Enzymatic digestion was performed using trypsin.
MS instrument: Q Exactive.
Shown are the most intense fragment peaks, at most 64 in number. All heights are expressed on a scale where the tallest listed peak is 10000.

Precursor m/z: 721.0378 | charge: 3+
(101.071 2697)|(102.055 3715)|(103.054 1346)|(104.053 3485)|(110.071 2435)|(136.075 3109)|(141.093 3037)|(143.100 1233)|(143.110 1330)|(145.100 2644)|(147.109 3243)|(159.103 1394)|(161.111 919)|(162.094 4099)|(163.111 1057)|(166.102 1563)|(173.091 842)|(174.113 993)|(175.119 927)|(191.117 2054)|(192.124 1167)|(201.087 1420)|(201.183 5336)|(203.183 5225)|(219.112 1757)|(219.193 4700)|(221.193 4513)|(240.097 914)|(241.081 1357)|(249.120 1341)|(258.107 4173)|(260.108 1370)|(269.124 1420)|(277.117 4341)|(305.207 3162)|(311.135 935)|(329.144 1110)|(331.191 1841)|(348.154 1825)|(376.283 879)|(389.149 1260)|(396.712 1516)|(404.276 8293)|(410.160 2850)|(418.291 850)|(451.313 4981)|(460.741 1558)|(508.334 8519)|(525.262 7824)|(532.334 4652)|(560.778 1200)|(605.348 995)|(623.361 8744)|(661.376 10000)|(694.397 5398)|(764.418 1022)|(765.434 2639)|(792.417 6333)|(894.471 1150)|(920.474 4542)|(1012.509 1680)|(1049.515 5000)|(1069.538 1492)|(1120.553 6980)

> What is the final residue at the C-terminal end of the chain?
It is lysine (K).

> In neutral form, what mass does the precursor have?
It comes to 2160.092 Da, via (m/z − 1.00728) × 3.

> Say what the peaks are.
[(101.071, "Imm-Q"), (102.055, "Imm-E"), (104.053, "Imm-M"), (173.091, "int EA-CO"), (191.117, "int AF-CO"), (201.087, "int EA"), (219.112, "int AF"), (240.097, "int QE-H2O"), (249.120, "int FE-CO"), (258.107, "int QE"), (277.117, "int FE"), (305.207, "whole tag"), (329.144, "int QEA"), (348.154, "int EAF"), (376.283, "a1"), (404.276, "b1"), (451.313, "y1"), (508.334, "y2"), (532.334, "b2"), (605.348, "y3-H2O"), (623.361, "y3"), (661.376, "b3"), (694.397, "y4"), (764.418, "a4"), (765.434, "y5"), (792.417, "b4"), (894.471, "y6"), (920.474, "b5"), (1049.515, "b6"), (1120.553, "b7")]

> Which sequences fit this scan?
(itraq8)-VQEMQEAFEAAN(deam)GK(itraq8) 0.99

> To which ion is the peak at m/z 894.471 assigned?
That peak, m/z 894.471, is y6: the last 6 residues (EAANGK), charge 1+.

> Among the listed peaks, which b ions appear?
b1, b2, b3, b4, b5, b6 and b7.

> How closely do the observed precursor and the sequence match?
We calculate m/z 721.0400, so the error is -3.1 ppm.

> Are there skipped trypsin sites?
No missed sites.